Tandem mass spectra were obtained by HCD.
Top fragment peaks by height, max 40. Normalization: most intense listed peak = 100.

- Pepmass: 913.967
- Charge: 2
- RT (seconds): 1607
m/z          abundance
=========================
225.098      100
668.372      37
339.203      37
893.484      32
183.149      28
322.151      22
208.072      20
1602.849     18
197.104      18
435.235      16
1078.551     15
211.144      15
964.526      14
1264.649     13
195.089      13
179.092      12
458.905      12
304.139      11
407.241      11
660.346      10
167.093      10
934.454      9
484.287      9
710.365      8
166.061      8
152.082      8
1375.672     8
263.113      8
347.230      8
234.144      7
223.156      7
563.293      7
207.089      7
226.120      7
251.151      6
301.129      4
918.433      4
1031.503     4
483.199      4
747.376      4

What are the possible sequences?
SHPIQWNAPQPSHISK
Match probability: 0.99

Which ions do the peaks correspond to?
m/z 183.149: PI-CO internal
m/z 197.104: a2
m/z 207.089: b2-H2O
m/z 211.144: PI internal
m/z 223.156: HI-CO internal
m/z 225.098: b2
m/z 226.120: PQ internal
m/z 234.144: y2
m/z 251.151: HI internal
m/z 301.129: WN internal
m/z 304.139: b3-H2O
m/z 322.151: b3
m/z 339.203: PIQ internal
m/z 347.230: y3
m/z 407.241: a4
m/z 435.235: b4
m/z 484.287: y4
m/z 563.293: b5
m/z 660.346: PQPSHI internal
m/z 668.372: y6
m/z 710.365: PIQWNA internal
m/z 893.484: y8
m/z 934.454: b8
m/z 964.526: y9
m/z 1031.503: b9
m/z 1264.649: y11
m/z 1375.672: y12-NH3
m/z 1602.849: y14

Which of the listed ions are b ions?
b2, b3, b4, b5, b8 and b9.